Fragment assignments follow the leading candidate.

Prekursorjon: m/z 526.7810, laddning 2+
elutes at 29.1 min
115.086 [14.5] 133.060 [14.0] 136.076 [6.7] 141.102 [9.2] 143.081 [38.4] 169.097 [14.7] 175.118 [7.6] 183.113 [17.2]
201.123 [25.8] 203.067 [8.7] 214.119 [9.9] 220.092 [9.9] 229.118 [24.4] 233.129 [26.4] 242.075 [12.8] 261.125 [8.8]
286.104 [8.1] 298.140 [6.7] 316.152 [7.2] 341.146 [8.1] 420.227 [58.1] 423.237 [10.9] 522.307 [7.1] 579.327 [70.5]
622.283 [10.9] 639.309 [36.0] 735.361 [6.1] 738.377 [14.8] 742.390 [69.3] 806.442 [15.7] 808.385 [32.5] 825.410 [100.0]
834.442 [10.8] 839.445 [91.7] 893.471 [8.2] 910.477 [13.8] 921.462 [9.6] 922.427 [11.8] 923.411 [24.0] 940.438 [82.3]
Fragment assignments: 175.118 = y1 +R; 423.237 = y3 +FT; 522.307 = y4 +V; 579.327 = y5 +G; 742.390 = y6 +Y; 839.445 = y7 +P; 420.227 = y7^2+; 910.477 = y8 +A; 143.081 = b2 +AA; 214.119 = b3 +A; 115.086 = a2; 141.102 = internal AP-CO; 169.097 = internal AP; 233.129 = internal PY-CO; 261.125 = internal PY; 136.076 = imm. Y
Candidate: AAAPYGVFTR
Assignment confidence: firm
Modified residues: none
Explained intensity: 48%
Bonds covered: 7 of 9
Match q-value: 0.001
Measured neutral mass: 1051.547 Da

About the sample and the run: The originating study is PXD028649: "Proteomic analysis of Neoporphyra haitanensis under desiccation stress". The specimen is from Pyropia haitanensis. Experimental condition: material: thalli; treatment: desiccation to 5% relative water content. Proteins were digested with trypsin. Acquisition details: instrument Orbitrap Fusion Lumos, fragmentation HCD.